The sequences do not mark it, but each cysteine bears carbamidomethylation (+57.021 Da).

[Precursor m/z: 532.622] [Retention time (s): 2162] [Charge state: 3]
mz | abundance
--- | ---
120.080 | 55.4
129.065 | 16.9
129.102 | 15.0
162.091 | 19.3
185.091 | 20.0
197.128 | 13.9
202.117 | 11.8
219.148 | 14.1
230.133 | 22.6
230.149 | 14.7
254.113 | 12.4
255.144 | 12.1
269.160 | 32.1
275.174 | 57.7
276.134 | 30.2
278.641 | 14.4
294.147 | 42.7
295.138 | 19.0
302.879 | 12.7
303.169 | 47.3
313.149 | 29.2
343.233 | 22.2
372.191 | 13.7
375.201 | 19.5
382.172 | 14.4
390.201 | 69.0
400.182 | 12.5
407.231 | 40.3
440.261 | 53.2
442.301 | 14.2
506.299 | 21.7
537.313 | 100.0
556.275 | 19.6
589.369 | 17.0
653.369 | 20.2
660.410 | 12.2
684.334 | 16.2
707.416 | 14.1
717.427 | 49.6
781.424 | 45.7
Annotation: 120.080 immonium F, 129.065 internal GA, 129.102 y1-18, 185.091 internal SP, 230.149 y2-64, 275.174 a2, 276.134 internal GAF, 294.147 y2, 295.138 internal PSQ-18, 303.169 b2, 313.149 internal PSQ, 343.233 y3-64, 372.191 b3-18, 375.201 internal GAFV, 390.201 b3, 400.182 internal SPSQ, 407.231 y3, 442.301 y4-64, 506.299 y4, 556.275 b5-18, 589.369 y5-64, 653.369 y5, 660.410 y6-64, 684.334 b6-18, 717.427 y7-64, 781.424 y7
Ranking:
1) [Delta:H(2)C(2)]-LYSPSQIGAFVLM[Oxidation]K: 90%
Matched intensity: 68%
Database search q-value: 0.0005
Source protein: Stress-70 protein, mitochondrial (Hspa9, P38647)
Stretches of unproven order: L1-Y2, P4-I7, G8-A9, M13-K14

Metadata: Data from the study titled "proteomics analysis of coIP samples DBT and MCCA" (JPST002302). Sample origin: Mus musculus. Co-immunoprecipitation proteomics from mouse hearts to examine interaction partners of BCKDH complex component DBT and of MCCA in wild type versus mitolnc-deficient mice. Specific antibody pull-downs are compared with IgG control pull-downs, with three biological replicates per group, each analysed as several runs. Experimental condition: treatment: anti-DBT antibody pull-down. Protease: trypsin. MS/MS on Q Exactive, fragmentation by HCD.